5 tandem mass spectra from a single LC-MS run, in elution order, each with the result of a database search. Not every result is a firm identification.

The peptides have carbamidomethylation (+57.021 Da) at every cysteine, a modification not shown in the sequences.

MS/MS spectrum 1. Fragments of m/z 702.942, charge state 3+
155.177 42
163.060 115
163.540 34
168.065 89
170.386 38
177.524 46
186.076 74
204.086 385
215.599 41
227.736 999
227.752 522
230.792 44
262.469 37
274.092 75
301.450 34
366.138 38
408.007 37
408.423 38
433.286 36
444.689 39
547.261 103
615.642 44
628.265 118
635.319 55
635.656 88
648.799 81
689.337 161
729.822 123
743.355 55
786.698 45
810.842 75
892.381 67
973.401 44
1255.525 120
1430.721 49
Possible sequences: no peptide assigned

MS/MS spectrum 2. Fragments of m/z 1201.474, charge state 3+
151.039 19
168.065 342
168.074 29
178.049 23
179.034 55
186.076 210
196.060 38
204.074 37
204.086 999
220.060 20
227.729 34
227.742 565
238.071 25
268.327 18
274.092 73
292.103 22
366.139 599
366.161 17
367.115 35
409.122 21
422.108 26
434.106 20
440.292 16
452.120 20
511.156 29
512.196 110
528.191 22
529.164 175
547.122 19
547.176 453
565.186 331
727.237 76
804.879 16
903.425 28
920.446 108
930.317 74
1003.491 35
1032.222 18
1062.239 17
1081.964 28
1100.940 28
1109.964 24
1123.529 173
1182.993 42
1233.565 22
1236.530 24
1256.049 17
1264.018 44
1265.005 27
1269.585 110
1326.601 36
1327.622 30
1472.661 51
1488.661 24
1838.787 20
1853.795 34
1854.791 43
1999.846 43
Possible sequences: unidentified

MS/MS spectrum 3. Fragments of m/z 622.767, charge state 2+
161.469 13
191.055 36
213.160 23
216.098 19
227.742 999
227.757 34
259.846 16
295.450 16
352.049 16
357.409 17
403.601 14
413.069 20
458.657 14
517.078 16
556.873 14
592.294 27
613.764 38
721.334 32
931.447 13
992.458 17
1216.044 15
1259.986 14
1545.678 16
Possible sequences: unknown

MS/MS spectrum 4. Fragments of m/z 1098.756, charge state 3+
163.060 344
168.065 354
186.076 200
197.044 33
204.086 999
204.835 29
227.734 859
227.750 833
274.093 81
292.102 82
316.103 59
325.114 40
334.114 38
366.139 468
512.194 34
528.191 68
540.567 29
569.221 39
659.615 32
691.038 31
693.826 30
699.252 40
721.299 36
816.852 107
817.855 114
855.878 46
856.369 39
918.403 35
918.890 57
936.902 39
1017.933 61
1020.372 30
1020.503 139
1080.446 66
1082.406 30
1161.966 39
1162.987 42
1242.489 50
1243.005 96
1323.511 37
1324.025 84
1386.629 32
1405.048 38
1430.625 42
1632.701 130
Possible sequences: no peptide assigned

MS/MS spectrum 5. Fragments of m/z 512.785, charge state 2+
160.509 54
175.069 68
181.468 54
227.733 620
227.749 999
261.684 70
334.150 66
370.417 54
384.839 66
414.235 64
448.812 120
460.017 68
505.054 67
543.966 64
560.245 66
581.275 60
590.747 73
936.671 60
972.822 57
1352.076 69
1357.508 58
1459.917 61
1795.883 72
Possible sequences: unassigned

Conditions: Proteins were digested with trypsin. Fragmented using HCD.